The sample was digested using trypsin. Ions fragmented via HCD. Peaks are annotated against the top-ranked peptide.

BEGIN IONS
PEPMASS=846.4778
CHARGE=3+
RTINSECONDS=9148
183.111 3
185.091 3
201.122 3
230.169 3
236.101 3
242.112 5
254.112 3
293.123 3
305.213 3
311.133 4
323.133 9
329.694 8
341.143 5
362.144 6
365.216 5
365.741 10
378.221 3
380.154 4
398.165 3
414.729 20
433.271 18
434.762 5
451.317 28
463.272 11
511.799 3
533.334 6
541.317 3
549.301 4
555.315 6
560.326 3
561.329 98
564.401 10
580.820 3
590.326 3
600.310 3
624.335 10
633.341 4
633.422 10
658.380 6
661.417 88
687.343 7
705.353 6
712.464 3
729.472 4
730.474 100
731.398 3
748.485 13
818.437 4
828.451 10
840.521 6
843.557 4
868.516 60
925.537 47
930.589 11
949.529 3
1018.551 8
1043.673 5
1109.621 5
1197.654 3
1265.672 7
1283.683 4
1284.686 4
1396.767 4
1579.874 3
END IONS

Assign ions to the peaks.
183.111: internal SL-H2O | 185.091: internal PS | 201.122: internal SL | 242.112: internal GPS | 305.213: tag ion | 365.216: internal PPLG | 365.741: y4-H3PO4++ | 414.729: y4++ | 433.271: b1+ | 451.317: y1+ | 533.334: a2+ | 549.301: internal PPLGPS | 561.329: b2+ | 564.401: y2+ | 633.422: y3-H3PO4+ | 658.380: b3+ | 730.474: y4-H3PO4+ | 731.398: y3+ | 828.451: y4+ | 840.521: a5+ | 843.557: y5-H3PO4+ | 868.516: b5+ | 925.537: b6+ | 930.589: y6-H3PO4+ | 1043.673: y7-H3PO4+ | 1109.621: b8+ | 1265.672: b10-H2O+ | 1283.683: b10+ | 1284.686: b10+ isotope | 1396.767: b11+

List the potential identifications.
1. [TMTpro]-QQPPLGPSSSLLSLPS[Phospho]LK[TMTpro]: 99%

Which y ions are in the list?
y1, y2, y3 and y4.

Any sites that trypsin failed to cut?
None were missed.